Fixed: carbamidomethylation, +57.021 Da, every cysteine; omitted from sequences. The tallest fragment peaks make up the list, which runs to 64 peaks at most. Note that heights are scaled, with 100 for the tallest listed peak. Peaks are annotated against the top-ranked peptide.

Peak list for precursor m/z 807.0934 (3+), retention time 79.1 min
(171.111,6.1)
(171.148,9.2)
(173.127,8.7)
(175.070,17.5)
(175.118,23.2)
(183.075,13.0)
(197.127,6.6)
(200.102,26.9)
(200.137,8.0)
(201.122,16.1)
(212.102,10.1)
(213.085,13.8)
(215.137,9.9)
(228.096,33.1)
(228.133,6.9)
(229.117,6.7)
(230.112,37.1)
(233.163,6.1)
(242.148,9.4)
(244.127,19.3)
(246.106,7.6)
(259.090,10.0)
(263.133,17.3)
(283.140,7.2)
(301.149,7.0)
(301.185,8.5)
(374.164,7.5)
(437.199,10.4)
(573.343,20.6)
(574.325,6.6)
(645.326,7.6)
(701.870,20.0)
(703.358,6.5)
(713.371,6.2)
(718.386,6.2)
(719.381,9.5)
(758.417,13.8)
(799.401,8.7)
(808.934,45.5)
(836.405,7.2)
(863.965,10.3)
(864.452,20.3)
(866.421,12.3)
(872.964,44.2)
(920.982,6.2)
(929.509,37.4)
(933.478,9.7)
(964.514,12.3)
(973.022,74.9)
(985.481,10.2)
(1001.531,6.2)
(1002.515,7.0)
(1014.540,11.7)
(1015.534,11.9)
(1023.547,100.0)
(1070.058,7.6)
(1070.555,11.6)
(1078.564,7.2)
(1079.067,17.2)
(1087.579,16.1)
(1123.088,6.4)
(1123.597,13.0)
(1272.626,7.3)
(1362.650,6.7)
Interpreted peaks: 175.118 y1 +R; 573.343 y4 +EIR; 1002.515 y8; 645.326 y11^2 +SSI; 701.870 y12^2 +L; 758.417 y13^2 +I; 808.934 y14^2 +T; 872.964 y15^2 +Q; 929.509 y16^2 +L; 973.022 y17^2 +S; 1023.547 y18^2 +T; 1087.579 y19^2 +Q; 175.070 b2 +SS; 246.106 b3 +A; 374.164 b4 +Q; 799.401 y7-17; 985.481 y8-17; 1272.626 y11-17; 863.965 y15-18^2; 864.452 y15-17^2; 964.514 y17-17^2; 1014.540 y18-18^2; 1078.564 y19-18^2; 1079.067 y19-17^2; 228.096 b3-18; 173.127 SL-28 internal; 197.127 TI-18 internal; 200.102 AQ internal; 201.122 SL internal; 212.102 QT-18 internal; 215.137 TI internal; 230.112 QT internal; 242.148 LQ internal; 283.140 AQT-18 internal; 301.149 AQT internal
Best match: SSAQTSLQTILSSIWGADEIRR, probability 99%
PTMs: none
Calculated monoisotopic mass: 2418.2503 Da
Precursor error: +3.3 ppm
Share of listed intensity explained: 73%
Cleavages seen: 13 of 21
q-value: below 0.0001
Protein match: phosphoenolpyruvate carboxylase (ptpepc1, F1SXA1)
Organism: Phaeodactylum tricornutum
Order taken from the database: S12-I14, W15-D18, E19-R21

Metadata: Taxonomy: Phaeodactylum tricornutum. The sample: material: cells. The protease here was trypsin. Mass spectrometer used: Q Exactive Plus.